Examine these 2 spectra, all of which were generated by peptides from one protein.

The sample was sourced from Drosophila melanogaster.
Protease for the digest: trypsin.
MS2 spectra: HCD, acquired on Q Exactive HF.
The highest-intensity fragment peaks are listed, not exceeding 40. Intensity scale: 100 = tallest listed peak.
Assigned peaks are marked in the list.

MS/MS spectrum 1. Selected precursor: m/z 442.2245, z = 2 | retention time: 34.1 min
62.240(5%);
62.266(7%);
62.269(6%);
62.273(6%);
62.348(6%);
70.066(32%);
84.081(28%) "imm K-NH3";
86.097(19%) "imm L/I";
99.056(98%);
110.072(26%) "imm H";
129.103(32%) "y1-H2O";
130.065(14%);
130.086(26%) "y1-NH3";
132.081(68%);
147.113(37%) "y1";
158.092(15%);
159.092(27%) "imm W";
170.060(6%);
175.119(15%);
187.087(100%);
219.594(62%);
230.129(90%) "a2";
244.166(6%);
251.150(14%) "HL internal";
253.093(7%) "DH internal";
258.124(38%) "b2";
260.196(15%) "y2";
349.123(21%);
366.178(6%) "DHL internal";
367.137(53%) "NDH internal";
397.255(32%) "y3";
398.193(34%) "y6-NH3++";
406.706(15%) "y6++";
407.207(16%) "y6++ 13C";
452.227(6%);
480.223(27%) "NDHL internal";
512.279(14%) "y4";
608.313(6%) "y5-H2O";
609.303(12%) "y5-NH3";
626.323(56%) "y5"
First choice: AWNDHLK [very high, 99%]

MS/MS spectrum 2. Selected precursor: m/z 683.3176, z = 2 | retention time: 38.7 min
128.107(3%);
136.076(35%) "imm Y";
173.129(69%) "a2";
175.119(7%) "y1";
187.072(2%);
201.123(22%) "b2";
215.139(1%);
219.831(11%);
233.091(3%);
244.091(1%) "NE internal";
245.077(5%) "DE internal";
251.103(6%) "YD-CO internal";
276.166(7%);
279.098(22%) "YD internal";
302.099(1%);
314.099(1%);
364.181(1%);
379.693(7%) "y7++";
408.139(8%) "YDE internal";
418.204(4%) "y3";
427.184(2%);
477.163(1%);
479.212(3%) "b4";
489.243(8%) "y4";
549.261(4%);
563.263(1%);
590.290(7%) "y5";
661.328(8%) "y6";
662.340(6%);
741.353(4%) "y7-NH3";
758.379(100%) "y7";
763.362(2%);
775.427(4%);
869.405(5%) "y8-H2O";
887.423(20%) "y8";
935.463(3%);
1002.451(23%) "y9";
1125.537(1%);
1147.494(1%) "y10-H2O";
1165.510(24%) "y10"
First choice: SIYDEPATANER [very high, 99%]

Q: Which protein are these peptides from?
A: Mf5 protein (Mf, Q9VFC7).

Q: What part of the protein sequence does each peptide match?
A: SIYDEPATANER (58-69), AWNDHLK (110-116).

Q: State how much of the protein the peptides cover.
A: 5% of the protein: 19 of 365 residues.